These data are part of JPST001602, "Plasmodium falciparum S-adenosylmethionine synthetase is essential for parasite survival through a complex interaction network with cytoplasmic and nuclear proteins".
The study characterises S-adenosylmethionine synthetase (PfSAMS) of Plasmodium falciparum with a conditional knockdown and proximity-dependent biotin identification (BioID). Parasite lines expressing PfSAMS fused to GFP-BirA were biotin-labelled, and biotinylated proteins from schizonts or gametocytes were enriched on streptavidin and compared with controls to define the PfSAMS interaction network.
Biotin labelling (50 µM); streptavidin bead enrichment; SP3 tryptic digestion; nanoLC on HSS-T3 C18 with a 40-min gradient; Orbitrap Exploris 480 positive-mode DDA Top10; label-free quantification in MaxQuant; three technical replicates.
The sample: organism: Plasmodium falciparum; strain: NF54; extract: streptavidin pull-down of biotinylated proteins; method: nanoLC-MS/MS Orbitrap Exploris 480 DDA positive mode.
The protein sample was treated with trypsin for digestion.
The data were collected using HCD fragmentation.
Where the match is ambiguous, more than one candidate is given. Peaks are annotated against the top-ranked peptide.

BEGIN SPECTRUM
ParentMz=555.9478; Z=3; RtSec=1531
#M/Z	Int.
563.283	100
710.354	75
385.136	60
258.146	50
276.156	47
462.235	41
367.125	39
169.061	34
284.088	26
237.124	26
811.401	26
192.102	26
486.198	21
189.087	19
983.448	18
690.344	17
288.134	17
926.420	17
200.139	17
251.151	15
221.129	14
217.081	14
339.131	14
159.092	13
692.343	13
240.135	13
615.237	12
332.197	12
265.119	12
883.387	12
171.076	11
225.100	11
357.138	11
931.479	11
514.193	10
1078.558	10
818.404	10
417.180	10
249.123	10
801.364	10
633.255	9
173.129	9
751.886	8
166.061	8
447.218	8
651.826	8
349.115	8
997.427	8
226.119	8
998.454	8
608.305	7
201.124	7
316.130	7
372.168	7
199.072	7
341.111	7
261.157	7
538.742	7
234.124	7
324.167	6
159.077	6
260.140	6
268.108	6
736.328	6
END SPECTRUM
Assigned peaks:
| m/z | ion |
|---|---|
| 237.124 | a(2) |
| 258.146 | y(2)-17 |
| 265.119 | b(2) |
| 332.197 | y(3) |
| 447.218 | y(4) |
| 608.305 | y(11)(2+) |
| 651.826 | y(12)(2+) |
| 690.344 | y(7) |
| 751.886 | y(14)(2+) |
| 801.364 | y(8)-17 |
| 818.404 | y(8) |
| 931.479 | y(9) |
| 1078.558 | y(10) |
Call: YTVSHFLQGSVDGQK
Conf.: 99%
PTMs: none; Formula: C74H112N20O24; Calculated mass: 1664.8158 Da; Precursor mass error: +3.4 ppm; Intensity explained: 17%; Bonds covered: 10 of 14; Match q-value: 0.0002; Precursor neutral mass: 1664.822 Da; Order not shown by the fragments: G9-V11, G13-K15